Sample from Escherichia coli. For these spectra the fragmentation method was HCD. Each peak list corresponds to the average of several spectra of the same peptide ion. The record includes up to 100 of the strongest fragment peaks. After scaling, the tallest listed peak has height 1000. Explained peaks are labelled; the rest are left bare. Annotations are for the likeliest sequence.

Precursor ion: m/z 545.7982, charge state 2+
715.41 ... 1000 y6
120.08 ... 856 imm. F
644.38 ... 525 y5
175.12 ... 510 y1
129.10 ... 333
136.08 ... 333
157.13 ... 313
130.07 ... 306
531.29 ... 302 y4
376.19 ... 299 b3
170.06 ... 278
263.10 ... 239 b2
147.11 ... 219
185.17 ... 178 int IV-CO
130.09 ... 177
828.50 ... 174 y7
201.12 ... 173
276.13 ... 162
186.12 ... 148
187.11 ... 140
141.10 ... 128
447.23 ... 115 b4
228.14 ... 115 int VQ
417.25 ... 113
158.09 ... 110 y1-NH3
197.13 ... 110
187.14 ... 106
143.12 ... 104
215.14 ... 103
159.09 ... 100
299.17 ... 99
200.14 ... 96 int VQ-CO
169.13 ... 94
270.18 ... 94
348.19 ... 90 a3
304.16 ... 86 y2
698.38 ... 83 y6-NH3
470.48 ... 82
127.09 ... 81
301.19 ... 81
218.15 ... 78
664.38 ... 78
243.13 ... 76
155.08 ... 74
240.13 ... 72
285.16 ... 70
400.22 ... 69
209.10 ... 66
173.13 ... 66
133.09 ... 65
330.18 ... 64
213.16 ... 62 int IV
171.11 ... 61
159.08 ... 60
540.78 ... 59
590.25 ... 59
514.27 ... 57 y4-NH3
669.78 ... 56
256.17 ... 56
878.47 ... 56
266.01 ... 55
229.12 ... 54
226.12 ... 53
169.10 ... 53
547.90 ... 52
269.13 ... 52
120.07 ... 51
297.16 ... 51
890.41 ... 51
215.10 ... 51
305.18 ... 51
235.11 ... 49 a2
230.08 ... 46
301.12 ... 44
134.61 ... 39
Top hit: DFIAIVQER 99%
Modified residues: none
Elemental formula: C49H79N13O15
Calculated monoisotopic mass: 1089.5819 Da
Order taken from the database: D1-F2, V6-Q7